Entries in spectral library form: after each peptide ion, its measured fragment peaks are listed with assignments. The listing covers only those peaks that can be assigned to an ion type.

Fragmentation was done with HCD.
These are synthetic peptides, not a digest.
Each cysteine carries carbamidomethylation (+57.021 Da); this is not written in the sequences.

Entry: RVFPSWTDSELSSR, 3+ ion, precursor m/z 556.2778
120.081; 2% [b2-NH3^2]
159.092; 28% [immonium W]
175.119; 2% [y1]
189.087; 2% [int. TD-CO]
199.072; 3% [int. TD-H2O]
203.066; 2% [int. DS]
217.082; 13% [int. TD]
250.653; 3% [b4^2]
256.177; 3% [b2]
262.151; 10% [y2]
286.104; 2% [int. TDS-H2O]
294.169; 2% [b5^2]
304.114; 2% [int. TDS]
314.099; 2% [int. DSE-H2O]
332.112; 2% [int. DSE]
339.675; 6% [y6^2]
349.183; 40% [y3]
371.169; 2% [int. PSW]
378.203; 12% [b6-H2O^2]
387.209; 11% [b6^2]
388.179; 3% [y7-H2O^2]
397.189; 4% [y7^2]
403.246; 32% [b3]
428.728; 4% [b7-H2O^2]
437.733; 17% [b7^2]
438.706; 10% [y8-H2O^2]
447.712; 19% [y8^2]
462.268; 56% [y4]
486.242; 8% [b8-H2O^2]
495.246; 7% [b8^2]
529.757; 7% [b9-H2O^2]
531.748; 4% [y9-H2O^2]
532.242; 5% [y9-NH3^2]
538.762; 12% [b9^2]
540.752; 8% [y9^2]
550.276; 100% [prec-H2O^3]
569.321; 13% [b5-H2O]
587.244; 4% [int. PSWTD]
587.332; 45% [b5]
591.311; 25% [y5]
594.279; 15% [b10-H2O^2]
603.284; 7% [b10^2]
623.785; 2% [y11-H2O^2]
632.794; 5% [y11^2]
650.819; 2% [b11-H2O^2]
659.825; 4% [b11^2]
660.326; 4% [y6-H2O]
678.343; 38% [y6]
703.346; 3% [b12^2]
773.411; 42% [b6]
775.359; 7% [y7-H2O]
793.370; 53% [y7]
874.459; 9% [b7]
876.408; 5% [y8-H2O]
894.418; 24% [y8]
989.486; 9% [b8]
1058.510; 2% [b9-H2O]
1076.516; 3% [b9]
1205.565; 7% [b10]
Probability correct: 99%

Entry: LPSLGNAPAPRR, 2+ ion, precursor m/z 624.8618
175.119; 14% [y1]
183.149; 2% [a2]
211.144; 2% [b2]
280.165; 3% [b3-H2O]
298.176; 4% [b3]
419.736; 2% [y8^2]
428.274; 2% [y3]
476.278; 3% [y9^2]
510.790; 2% [y10-H2O^2]
519.793; 26% [y10^2]
540.275; 2% [int. PSLGNA]
559.320; 1% [y11-H2O^2]
559.807; 10% [y11-NH3^2]
568.321; 22% [y11^2]
579.337; 6% [y5-NH3]
582.327; 2% [b6]
596.366; 11% [y5]
615.858; 77% [prec-H2O^2]
616.354; 100% [prec-NH3^2]
636.330; 1% [b7-NH3]
650.377; 2% [y6-NH3]
653.364; 6% [b7]
667.400; 3% [y6]
781.451; 1% [y7]
821.447; 4% [b9]
838.462; 5% [y8]
951.545; 1% [y9]
1021.555; 2% [y10-NH3]
1038.582; 3% [y10]
1074.603; 12% [b11]
Probability correct: 99%